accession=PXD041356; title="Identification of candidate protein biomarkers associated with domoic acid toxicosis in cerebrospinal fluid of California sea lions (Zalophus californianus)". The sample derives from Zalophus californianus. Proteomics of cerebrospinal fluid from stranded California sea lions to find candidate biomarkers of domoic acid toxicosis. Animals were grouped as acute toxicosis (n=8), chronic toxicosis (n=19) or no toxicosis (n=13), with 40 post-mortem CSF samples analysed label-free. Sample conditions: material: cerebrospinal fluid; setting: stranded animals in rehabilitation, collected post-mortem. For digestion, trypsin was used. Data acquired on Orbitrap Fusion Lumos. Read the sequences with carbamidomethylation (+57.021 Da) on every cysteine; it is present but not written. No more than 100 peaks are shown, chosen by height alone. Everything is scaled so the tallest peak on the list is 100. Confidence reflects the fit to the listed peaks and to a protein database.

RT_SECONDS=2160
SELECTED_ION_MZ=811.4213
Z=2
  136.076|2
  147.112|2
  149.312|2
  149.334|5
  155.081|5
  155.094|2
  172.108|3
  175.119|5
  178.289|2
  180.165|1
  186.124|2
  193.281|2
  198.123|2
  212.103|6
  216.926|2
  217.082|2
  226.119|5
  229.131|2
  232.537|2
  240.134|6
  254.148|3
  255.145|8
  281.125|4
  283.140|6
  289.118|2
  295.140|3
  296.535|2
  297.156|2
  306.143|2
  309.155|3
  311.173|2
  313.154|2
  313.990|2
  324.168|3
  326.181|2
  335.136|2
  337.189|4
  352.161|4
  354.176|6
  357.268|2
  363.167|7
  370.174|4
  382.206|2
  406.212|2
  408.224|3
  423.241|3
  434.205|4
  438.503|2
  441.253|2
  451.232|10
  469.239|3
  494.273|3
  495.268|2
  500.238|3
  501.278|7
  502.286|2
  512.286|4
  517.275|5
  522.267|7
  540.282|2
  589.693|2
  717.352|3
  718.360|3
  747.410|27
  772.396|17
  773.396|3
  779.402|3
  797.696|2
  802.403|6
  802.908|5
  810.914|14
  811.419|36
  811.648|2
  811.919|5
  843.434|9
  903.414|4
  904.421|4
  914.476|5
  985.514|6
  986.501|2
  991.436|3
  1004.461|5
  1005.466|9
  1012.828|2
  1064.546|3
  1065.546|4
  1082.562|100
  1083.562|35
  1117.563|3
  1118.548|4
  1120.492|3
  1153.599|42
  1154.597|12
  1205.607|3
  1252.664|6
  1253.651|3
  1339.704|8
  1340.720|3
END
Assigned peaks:
175.119 → y1
517.275 → y5
772.396 → y8
843.434 → y9
914.476 → y10
985.514 → y11
1082.562 → y12
1153.599 → y13
1252.664 → y14
1339.704 → y15
155.081 → b2
212.103 → b3
283.140 → b4
370.174 → b5
469.239 → b6
540.282 → b7
779.402 → b10
1064.546 → y12-H2O
1065.546 → y12-NH3
352.161 → b5-H2O
451.232 → b6-H2O
522.267 → b7-H2O
255.145 → a4
512.286 → a7
802.403 → precursor-H2O++
811.419 → precursor++
226.119 → PGA internal
240.134 → APA internal
311.173 → APAA internal
313.154 → PGAS internal
408.224 → PAAAP internal
773.396 → y8 iso1
802.908 → precursor-H2O++ iso1
811.919 → precursor++ iso1
1083.562 → y12 iso1
1154.597 → y13 iso1
Proposed peptide: GPGASVAPAAAPSAPSASR - 0.99
PTMs: none | Elemental formula: C68H112N22O24 | Monoisotopic mass: 1620.8220 Da | Share of listed intensity explained: 65% | Bonds covered: 12 of 18 | Species: Zalophus californianus | Stretches of unproven order: G1-P2, P12-A14, P15-S18